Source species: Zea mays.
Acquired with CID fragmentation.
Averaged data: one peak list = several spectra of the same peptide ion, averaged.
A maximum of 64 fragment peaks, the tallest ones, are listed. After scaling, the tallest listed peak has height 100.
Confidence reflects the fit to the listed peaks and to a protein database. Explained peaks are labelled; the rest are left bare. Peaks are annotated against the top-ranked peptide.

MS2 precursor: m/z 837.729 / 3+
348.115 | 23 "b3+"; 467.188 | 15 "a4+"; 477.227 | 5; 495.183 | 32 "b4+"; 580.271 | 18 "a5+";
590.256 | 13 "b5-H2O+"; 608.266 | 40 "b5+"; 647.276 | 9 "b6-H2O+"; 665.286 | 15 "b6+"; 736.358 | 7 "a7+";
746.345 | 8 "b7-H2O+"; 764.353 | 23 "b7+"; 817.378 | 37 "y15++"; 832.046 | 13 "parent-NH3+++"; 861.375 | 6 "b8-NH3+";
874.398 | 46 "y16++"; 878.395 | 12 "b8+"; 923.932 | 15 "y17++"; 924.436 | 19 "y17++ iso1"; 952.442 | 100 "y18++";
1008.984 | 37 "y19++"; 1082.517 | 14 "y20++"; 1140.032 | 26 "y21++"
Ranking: {"TMDFLGVNPNSFDGHGNYSLGLR": 0.90}
Chemical formula: C110H163N31O35S
Calculated mass: 2510.1649 Da
Bond coverage: 7 of 22
Order not shown by the fragments: T1-M2, P9-R23